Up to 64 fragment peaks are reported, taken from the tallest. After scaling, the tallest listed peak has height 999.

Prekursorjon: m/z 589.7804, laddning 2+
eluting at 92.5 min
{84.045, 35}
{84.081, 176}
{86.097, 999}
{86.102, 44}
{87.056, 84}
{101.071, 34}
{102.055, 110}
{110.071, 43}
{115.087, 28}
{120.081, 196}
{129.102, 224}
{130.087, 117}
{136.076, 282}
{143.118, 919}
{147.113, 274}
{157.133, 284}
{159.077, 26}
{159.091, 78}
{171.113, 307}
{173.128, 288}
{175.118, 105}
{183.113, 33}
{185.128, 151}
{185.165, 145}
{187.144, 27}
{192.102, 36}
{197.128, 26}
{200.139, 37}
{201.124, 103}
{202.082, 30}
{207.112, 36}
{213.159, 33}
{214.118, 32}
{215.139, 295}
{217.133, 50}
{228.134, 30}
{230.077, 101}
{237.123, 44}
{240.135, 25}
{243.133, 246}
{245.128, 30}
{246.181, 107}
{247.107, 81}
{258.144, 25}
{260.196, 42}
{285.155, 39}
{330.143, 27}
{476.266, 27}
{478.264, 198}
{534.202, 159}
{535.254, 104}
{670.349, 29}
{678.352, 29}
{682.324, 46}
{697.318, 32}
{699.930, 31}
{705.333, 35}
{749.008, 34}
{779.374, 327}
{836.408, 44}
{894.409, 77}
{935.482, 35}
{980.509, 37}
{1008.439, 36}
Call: AVNDPFC(pam)DVK (medium)
Matched peaks:
84.081,Imm-K-NH3
87.056,Imm-N
120.081,Imm-F
129.102,y1-H2O
130.087,y1-NH3
143.118,a2
147.113,y1
171.113,b2
246.181,y2
285.155,b3
534.202,int. DPFC(pam)
535.254,y4
682.324,y5
779.374,y6
894.409,y7
1008.439,y8

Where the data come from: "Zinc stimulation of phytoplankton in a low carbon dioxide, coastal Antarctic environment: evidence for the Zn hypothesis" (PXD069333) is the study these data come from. Sample details: organism: marine phytoplankton community (marine metagenome); material: seawater particulate biomass on GFF filter; setting: coastal Antarctic surface ocean, shipboard incubation. The sample was digested using trypsin. Acquisition instrument: Orbitrap Fusion.